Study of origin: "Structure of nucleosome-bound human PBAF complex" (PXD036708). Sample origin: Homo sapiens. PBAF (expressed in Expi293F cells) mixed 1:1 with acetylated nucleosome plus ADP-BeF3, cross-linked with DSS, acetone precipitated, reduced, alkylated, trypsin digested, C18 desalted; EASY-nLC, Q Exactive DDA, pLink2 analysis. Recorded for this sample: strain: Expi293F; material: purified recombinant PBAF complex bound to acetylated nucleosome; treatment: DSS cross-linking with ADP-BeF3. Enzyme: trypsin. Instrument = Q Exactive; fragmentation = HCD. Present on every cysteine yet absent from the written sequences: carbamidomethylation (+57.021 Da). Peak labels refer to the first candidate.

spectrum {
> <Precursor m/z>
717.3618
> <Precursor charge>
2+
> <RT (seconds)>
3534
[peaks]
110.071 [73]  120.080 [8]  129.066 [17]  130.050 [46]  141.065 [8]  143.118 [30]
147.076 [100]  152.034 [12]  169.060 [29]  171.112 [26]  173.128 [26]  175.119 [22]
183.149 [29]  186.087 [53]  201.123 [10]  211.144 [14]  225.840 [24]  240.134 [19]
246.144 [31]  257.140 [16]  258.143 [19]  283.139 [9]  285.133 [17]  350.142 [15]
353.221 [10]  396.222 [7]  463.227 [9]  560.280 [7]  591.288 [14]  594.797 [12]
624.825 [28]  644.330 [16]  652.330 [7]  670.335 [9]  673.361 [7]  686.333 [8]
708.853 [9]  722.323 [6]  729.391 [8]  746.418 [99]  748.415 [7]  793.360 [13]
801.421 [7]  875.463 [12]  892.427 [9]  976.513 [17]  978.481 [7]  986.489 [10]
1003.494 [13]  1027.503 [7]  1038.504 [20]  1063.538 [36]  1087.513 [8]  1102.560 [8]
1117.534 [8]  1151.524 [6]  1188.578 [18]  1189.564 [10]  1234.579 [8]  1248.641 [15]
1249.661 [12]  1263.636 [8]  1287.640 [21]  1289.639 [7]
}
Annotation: 110.071 is immonium H | 129.066 is y_1-H2O | 130.050 is y_1-NH3 | 143.118 is int(AV-CO) | 147.076 is y_1 | 169.060 is b_2-NH3 | 171.112 is int(AV) | 183.149 is int(PL-CO) | 186.087 is b_2 | 211.144 is int(PL) | 246.144 is y_2 | 283.139 is b_3 | 350.142 is int(PDH) | 396.222 is b_4 | 463.227 is int(LPDH) | 560.280 is int(PLPDH) | 591.288 is b_6-NH3 | 594.797 is b_11++ | 624.825 is y_11++ | 644.330 is b_12++ | 673.361 is int(PLPDHL) | 708.853 is prec-NH3++ | 722.323 is int(PDHLQM) | 986.489 is b_9 | 1038.504 is y_9 | 1117.534 is b_10 | 1188.578 is b_11 | 1248.641 is y_11 | 1287.640 is b_12
Top candidate: GQPLPDHLQMAVQ
Reliability: 99%
Calculated monoisotopic mass: 1432.7133 Da
Error: -3.0 ppm
Matched intensity: 57%
Bonds covered: 7 of 12
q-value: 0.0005
From protein: SWI/SNF-related matrix-associated actin-dependent regulator of chromatin subfamily A member 4 (SMARCA4, P51532)
Observed mass: 1432.709 Da
Cleavage: one end was not made by the enzyme
Order taken from the database: G1-Q2, P5-Q9